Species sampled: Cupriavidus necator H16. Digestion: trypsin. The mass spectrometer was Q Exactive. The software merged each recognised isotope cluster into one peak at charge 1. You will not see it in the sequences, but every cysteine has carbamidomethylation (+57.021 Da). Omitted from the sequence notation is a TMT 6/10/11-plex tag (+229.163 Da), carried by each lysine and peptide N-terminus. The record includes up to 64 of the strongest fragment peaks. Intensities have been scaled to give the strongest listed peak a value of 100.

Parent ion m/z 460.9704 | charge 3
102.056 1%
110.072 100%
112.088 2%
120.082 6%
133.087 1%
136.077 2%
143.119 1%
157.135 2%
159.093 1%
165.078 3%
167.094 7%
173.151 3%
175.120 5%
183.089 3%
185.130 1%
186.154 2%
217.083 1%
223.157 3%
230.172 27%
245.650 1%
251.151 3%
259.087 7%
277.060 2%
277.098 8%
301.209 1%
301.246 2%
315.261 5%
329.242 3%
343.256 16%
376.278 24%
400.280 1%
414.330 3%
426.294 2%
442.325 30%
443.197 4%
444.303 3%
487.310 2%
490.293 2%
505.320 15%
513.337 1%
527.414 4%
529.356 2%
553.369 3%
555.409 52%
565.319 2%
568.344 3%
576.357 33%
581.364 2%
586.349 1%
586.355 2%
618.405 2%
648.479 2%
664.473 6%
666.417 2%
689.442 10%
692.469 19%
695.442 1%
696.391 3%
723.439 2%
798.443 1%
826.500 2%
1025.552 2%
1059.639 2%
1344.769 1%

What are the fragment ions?
immonium E	102.06
immonium H	110.07
internal IA-CO	157.14
internal IA	185.13
internal LH-CO	223.16
cleaved tag	230.17
internal LH	251.15
a1	315.26
b1	343.26
y1	376.28
a2	414.33
b2	442.33
y2-H2O	487.31
y2	505.32
a3	527.41
b3	555.41
y3	576.36
a4	664.47
y4	689.44
b4	692.47
y5	826.50

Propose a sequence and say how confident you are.
LVLHIAEK
Probability: 99%